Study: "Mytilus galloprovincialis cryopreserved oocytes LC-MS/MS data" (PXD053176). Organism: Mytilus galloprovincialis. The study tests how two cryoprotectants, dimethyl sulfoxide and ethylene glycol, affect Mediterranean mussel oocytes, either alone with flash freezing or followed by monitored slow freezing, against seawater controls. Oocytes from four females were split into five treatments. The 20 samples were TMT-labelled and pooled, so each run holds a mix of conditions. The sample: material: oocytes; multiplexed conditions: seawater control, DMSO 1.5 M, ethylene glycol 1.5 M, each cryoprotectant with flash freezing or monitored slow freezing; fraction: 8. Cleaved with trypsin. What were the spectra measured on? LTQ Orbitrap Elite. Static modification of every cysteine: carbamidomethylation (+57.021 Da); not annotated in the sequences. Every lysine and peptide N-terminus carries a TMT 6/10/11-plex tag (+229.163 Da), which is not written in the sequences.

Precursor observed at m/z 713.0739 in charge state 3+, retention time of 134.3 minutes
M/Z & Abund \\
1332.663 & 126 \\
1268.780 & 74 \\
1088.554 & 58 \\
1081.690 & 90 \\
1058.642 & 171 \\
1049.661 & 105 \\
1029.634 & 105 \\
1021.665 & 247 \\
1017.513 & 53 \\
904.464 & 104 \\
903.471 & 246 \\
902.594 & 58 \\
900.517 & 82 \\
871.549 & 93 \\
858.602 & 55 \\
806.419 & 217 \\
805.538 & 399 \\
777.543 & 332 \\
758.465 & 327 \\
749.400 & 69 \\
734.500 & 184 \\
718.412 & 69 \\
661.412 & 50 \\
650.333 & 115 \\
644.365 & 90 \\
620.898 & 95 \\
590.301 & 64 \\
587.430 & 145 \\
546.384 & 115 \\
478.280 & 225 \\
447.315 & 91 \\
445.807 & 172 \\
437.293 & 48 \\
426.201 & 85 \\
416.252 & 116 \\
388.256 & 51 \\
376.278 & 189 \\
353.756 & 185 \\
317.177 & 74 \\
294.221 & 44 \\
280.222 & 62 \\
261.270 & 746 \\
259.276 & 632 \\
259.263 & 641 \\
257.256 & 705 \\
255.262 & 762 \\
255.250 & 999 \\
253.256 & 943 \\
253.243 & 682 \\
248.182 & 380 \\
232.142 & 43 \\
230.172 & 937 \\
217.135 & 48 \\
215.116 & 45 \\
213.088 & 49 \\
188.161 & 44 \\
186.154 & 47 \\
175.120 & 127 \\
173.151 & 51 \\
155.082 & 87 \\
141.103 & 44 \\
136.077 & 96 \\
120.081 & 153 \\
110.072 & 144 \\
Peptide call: KFAPFANPGVGDFVGR (confidence 0.99)
Modifications: only the fixed ones
Molecular formula: C95[13C]8H155N23[15N]2O24
Monoisotopic mass: 2136.1886 Da
Mass error: +5.3 ppm
Share of listed intensity explained: 29%
Cleavages seen: 13 of 15
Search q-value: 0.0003
Residues the ladder does not order: G11-D12, F13-V14
Matched peaks:
imm(F)	120.081
y1	175.120
y2-NH3	215.116
cleaved tag	230.172
y2	232.142
b1(2+)	294.221
int PGVGD	426.201
y4	478.280
b1	587.430
y6	650.333
b2	734.500
y7	749.400
a3	777.543
b3	805.538
y8	806.419
b4	902.594
y9	903.471
y10	1017.513
a5	1021.665
b5	1049.661
y11	1088.554
y13	1332.663